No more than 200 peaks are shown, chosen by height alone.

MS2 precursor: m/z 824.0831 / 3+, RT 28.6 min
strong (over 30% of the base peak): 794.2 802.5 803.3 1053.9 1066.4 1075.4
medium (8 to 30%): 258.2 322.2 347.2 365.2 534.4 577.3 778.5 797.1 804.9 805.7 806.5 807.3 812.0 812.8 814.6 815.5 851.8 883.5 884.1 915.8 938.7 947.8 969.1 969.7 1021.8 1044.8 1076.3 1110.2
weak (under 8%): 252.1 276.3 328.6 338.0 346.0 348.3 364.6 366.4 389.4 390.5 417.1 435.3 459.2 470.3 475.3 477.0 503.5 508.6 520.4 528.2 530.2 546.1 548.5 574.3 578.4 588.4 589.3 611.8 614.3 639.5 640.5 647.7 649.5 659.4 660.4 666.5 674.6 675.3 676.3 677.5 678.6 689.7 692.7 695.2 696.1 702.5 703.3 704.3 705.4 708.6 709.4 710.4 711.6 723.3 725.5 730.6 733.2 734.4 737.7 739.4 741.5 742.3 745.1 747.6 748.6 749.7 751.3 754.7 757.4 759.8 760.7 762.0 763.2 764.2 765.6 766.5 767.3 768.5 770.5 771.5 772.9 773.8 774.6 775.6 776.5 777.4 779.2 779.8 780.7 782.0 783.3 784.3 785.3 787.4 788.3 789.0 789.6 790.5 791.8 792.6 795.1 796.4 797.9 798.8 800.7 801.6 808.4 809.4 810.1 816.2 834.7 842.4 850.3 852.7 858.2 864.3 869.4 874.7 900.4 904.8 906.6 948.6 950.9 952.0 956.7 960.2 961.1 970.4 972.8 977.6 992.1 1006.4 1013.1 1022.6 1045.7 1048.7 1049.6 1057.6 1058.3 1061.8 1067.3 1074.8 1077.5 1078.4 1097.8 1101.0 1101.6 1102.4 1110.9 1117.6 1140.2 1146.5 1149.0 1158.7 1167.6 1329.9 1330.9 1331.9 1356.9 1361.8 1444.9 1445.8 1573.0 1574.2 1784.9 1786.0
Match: HNIPDKN[+0.9840]GRLPLHAATAEPDM[+15.9949]R (prob. 60%)
Observed mass: 2469.227 Da
Peak labels: b7-NH3 (803.3), b20(2+) (1075.4), y19(2+) (1053.9), b7-H2O (802.5), b20-H2O(2+) (1066.4), y16(2+) (883.5), y17(2+) (947.8), y2 (322.2), y19-H2O(2+) (1044.8), b3-H2O (347.2), b18(2+) (969.1), b3 (365.2), y20(2+) (1110.2), y21(3+) (778.5), b5 (577.3), y4 (534.4), y17-H2O(2+) (938.7), b6 (705.4), b2 (252.1), y9 (977.6), b13(2+) (747.6), b5+i (578.4), b3+i (366.4)

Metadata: The sample analysed here came from Homo sapiens. Protease for the digest: trypsin. The technique used to fragment the peptides was CID. MS2 resolution: low (0.5 m/z tolerance).